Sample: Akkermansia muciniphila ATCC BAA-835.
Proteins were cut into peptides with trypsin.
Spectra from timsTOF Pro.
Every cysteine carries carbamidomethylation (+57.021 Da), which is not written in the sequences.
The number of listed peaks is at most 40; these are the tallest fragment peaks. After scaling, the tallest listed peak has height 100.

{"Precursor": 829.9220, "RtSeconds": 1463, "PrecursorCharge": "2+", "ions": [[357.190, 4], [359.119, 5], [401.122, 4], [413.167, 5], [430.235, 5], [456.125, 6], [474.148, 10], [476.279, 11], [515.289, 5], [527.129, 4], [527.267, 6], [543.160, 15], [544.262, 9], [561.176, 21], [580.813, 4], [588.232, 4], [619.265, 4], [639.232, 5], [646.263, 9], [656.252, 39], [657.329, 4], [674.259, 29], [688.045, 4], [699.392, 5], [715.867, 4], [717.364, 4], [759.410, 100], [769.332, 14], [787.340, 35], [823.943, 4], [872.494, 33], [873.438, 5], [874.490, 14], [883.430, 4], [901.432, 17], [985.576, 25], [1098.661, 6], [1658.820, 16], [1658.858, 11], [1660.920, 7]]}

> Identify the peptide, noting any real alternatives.
DQDDSIILPWTSIR (0.99)

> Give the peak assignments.
y4 476.279
y6 759.410
y7 872.494
y8 985.576
y9 1098.661
b3 359.119
b4 474.148
b5 561.176
b6 674.259
b7 787.340
b5-H2O 543.160
b6-H2O 656.252
b7-H2O 769.332
a6 646.263
precursor 1658.820